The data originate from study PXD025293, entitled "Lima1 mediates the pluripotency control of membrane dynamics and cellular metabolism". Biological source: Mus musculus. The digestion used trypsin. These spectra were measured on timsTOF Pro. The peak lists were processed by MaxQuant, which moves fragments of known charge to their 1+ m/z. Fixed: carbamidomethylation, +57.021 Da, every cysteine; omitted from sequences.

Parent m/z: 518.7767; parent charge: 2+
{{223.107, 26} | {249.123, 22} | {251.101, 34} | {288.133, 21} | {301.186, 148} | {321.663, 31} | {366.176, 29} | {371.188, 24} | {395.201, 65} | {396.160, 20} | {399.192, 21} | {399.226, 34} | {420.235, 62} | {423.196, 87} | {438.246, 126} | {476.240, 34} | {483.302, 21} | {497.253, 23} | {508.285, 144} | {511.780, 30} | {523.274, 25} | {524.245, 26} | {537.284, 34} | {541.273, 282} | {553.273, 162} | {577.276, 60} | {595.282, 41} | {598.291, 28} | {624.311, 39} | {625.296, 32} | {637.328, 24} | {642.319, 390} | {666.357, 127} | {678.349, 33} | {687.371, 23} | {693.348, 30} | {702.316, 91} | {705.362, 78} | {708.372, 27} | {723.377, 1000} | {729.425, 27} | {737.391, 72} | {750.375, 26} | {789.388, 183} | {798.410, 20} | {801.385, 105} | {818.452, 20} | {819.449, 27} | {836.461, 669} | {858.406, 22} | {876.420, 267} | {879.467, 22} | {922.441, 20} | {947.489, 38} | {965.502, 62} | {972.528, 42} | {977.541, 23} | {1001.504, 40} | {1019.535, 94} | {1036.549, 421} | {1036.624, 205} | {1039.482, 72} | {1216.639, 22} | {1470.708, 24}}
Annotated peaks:
301.186 → y(3)
366.176 → internal LDH
371.188 → b(4)
399.226 → internal LGLD
420.235 → y(4)-H2O
423.196 → internal GLDH
438.246 → y(4)
553.273 → y(5)
666.357 → y(6)
705.362 → y(7)-H2O
723.377 → y(7)
818.452 → y(8)-H2O
836.461 → y(8)
947.489 → y(9)-H2O
965.502 → y(9)
First choice: AELGLDHPGK, probability 99%
Calculated monoisotopic mass: 1035.5349 Da | Explained intensity: 44% | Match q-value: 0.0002 | Protein match: Uridine phosphorylase 1 (Upp1, P52624) | Specificity: one end was not made by the enzyme